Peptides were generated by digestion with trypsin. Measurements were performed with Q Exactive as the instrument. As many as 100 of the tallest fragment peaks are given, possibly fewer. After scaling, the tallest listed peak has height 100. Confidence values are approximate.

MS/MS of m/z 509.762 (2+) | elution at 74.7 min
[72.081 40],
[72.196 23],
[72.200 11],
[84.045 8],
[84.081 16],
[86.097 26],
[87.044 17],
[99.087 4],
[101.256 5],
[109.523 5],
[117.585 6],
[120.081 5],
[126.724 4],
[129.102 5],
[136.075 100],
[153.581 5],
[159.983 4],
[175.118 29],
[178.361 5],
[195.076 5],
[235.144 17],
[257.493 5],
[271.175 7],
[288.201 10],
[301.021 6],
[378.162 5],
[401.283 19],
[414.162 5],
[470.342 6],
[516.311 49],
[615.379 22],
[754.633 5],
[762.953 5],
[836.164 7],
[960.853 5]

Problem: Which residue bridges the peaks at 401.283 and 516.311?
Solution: The residue matching the gap of 115.028 is aspartate (D), residue mass 115.027.

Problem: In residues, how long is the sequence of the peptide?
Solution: Peptide length = 8 residues.

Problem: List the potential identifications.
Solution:
#1 [Gln->pyro-Glu]-QEYVDLIR - 99%

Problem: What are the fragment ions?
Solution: imm Y 136.075; y4 516.311; imm V 72.081; y1 175.118; imm L/I 86.097; y5 615.379; y3 401.283; y2 288.201; a1 84.045; y2-NH3 271.175; internal YVD 378.162

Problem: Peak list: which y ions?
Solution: y1, y2, y3, y4 and y5.

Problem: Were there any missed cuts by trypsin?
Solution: No missed cleavages.

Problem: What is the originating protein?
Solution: NADH-quinone oxidoreductase subunit F (nuoF, A0A0K2G7R9), residues 411 to 418.

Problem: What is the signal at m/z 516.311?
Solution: The ion at m/z 516.311 is y4, corresponding to the last 4 residues (DLIR), charge 1+.